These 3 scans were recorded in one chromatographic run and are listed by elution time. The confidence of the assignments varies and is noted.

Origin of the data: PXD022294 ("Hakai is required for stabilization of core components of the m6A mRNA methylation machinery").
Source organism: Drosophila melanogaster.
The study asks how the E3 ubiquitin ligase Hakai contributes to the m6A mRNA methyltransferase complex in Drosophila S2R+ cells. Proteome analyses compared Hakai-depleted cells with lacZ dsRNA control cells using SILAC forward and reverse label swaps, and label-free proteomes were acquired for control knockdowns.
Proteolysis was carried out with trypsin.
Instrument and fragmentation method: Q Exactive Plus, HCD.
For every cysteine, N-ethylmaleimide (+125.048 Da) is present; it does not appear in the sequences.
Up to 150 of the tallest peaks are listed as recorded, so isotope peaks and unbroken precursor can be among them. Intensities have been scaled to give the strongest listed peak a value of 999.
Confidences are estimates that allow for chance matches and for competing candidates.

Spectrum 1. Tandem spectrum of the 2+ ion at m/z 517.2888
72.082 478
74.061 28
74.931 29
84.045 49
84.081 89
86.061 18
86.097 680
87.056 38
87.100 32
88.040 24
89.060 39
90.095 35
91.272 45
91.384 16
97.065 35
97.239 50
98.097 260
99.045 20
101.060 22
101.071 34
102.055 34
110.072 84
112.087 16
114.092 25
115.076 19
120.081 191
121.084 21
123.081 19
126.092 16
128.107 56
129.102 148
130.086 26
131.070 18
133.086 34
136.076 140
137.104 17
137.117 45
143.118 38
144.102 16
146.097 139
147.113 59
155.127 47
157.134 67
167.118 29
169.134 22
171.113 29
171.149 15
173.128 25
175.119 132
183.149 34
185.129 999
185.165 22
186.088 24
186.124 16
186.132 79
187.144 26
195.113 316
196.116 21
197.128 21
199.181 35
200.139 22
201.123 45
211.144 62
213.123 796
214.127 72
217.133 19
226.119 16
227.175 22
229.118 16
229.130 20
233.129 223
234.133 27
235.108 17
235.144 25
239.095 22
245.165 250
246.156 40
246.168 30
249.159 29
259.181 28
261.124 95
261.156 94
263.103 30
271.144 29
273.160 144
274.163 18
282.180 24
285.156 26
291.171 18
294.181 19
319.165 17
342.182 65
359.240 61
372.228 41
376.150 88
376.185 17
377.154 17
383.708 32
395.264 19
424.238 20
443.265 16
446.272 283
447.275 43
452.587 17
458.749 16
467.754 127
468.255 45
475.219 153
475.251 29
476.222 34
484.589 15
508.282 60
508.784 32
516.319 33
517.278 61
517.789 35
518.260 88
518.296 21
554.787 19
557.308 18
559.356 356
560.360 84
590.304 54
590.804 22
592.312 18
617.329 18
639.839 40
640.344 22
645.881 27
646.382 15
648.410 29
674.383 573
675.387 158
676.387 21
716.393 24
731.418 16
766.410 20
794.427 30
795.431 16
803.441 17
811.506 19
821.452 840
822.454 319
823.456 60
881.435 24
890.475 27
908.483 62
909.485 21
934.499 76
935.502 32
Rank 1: (+26.02)-VSFDLSLAR (confidence 0.85)
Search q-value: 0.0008; Protein: histidine--tRNA ligase (HisRS, Q8IQX8); Residues: 363-371
Annotated peaks:
mz,ion
72.082,imm V
86.097,imm L/I
87.100,imm L/I 13C
88.040,imm D
98.097,a1
112.087,imm R-NH3
120.081,imm F
121.084,imm F 13C
126.092,b1
173.128,internal-LS-CO
175.119,y1
185.129,a2
195.113,b2-H2O
196.116,b2-H2O 13C
201.123,internal-LS
213.123,b2
214.127,b2 13C
229.118,internal-DL
229.130,y2-NH3
235.108,internal-SF
246.156,y2
263.103,internal-FD
342.182,b3-H2O
359.240,y3
376.185,internal-FDL
446.272,y4
447.275,y4 13C
475.219,b4
476.222,b4 13C
508.282,prec-H2O²⁺
508.784,prec-H2O²⁺ 13C
559.356,y5
560.360,y5 13C
674.383,y6
675.387,y6 13C
676.387,y6 13C2
803.441,y7-H2O
821.452,y7
822.454,y7 13C
823.456,y7 13C2
890.475,y8-H2O
908.483,y8
909.485,y8 13C

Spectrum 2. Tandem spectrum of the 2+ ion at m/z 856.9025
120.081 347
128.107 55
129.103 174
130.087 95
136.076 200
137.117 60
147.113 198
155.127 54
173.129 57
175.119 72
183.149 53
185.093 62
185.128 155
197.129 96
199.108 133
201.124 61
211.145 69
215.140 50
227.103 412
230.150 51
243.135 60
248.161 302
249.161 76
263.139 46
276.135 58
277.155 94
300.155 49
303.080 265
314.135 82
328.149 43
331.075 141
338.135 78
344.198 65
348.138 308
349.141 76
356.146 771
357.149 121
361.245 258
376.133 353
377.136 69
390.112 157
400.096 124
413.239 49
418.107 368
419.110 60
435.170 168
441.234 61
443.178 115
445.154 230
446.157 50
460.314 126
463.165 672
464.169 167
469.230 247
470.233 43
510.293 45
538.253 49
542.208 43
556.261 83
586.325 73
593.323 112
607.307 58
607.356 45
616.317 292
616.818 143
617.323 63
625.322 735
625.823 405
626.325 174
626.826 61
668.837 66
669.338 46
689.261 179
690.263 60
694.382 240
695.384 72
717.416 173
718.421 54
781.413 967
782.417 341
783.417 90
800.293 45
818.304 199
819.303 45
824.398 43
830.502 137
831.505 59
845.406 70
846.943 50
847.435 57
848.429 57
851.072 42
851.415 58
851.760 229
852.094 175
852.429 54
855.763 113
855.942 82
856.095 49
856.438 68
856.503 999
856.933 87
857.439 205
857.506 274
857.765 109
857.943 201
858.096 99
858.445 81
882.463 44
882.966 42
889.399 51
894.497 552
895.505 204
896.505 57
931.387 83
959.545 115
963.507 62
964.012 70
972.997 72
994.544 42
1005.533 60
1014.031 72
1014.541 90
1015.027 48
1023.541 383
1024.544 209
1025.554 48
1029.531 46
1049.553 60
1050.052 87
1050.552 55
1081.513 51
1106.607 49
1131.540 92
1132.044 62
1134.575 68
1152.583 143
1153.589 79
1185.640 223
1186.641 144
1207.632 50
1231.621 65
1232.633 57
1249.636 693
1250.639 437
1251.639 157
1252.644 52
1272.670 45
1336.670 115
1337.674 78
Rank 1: CFSPEEISSM(+15.99)VLTK at M+1 (confidence 0.99)
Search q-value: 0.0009; Protein: Heat shock protein 68 (Hsp68, O97125); Residues: 110-123
Annotated peaks:
mz,ion
120.081,imm F
129.103,y1-H2O
130.087,y1-NH3
147.113,y1
173.129,internal-IS-CO
185.093,internal-SP
197.129,internal-LT-H2O
199.108,internal-PE-CO
201.124,internal-IS
215.140,internal-LT
227.103,internal-PE
230.150,y2-H2O
243.135,internal-EI
248.161,y2
314.135,internal-SPE
338.135,internal-PEE-H2O
348.138,a2
349.141,a2 13C
356.146,internal-PEE
357.149,internal-PEE 13C
361.245,y3
376.133,b2
377.136,b2 13C
435.170,a3
443.178,internal-SPEE
445.154,b3-H2O
446.157,b3-H2O 13C
460.314,y4
463.165,b3
464.169,b3 13C
469.230,internal-PEEI
470.233,internal-PEEI 13C
542.208,b4-H2O
556.261,internal-PEEIS
593.323,y11-CH4SO²⁺
616.317,y11-H2O²⁺
616.818,y11-H2O²⁺ 13C
617.323,y11-H2O²⁺ 13C2
625.322,y11²⁺
625.823,y11²⁺ 13C
626.325,y11²⁺ 13C2
626.826,y11²⁺ 13C3
668.837,y12²⁺
669.338,y12²⁺ 13C
689.261,b5
690.263,b5 13C
694.382,y6
695.384,y6 13C
717.416,y7-CH4SO
718.421,y7-CH4SO 13C
781.413,y7
782.417,y7 13C
783.417,y7 13C2
800.293,b6-H2O
818.304,b6
819.303,b6 13C
824.398,prec-CH4SO²⁺
830.502,y8-CH4SO
831.505,y8-CH4SO 13C
894.497,y8
895.505,y8 13C
896.505,y8 13C2
931.387,b7
959.545,y9-CH4SO
1005.533,y9-H2O
1023.541,y9
1024.544,y9 13C
1025.554,y9 13C2
1134.575,y10-H2O
1152.583,y10
1153.589,y10 13C
1185.640,y11-CH4SO
1186.641,y11-CH4SO 13C
1231.621,y11-H2O
1232.633,y11-H2O 13C
1249.636,y11
1250.639,y11 13C
1251.639,y11 13C2
1252.644,y11 13C3
1272.670,y12-CH4SO
1336.670,y12
1337.674,y12 13C

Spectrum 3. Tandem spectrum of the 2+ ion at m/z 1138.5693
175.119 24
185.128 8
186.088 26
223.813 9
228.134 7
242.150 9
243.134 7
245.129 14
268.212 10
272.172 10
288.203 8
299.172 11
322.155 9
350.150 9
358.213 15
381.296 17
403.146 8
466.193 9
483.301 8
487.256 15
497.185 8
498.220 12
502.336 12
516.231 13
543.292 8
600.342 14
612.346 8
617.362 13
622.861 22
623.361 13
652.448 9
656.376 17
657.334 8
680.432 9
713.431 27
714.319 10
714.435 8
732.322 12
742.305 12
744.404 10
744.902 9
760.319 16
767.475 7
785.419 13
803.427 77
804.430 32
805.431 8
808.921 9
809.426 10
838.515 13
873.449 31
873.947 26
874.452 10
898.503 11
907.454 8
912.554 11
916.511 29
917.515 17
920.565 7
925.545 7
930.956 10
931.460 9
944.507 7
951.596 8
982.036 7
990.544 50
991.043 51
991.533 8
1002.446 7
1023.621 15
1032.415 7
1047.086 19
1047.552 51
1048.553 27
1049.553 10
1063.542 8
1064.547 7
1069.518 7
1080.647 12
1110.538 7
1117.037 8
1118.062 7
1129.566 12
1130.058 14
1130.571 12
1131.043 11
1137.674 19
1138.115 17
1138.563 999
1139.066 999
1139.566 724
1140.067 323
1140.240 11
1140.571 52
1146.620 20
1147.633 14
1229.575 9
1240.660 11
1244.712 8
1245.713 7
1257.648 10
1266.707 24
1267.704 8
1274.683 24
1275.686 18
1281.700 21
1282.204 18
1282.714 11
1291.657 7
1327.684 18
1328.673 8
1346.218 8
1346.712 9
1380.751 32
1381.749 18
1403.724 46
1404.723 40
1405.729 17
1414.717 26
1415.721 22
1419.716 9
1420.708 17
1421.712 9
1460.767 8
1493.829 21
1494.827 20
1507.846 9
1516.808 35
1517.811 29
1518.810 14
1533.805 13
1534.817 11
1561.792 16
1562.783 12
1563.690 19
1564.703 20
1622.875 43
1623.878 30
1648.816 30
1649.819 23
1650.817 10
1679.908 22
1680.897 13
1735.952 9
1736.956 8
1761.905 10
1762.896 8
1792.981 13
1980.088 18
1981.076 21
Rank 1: LGECDVIEQ(+0.98)VM(+15.99)IGEDTLLR at M+1 (confidence 0.75); LGECDVIEQVM(+15.99)IGEDTLLR at M+2 (confidence 0.15)
A deamidated peptide is hard to tell from a heavier isotope of the unmodified one.
Protein: T-complex protein 1 subunit beta (CCT2, Q9W392); Residues: 343-361
Annotated peaks (first sequence):
mz,ion
175.119,y1
288.203,y2
502.336,y4
617.362,y5
742.305,b6
785.419,y7-H2O
803.427,y7
804.430,y7 13C
805.431,y7 13C2
898.503,y8-H2O
916.511,y8
917.515,y8 13C
1063.542,y9
1064.547,y9 13C
1291.657,y11
1420.708,y12
1421.712,y12 13C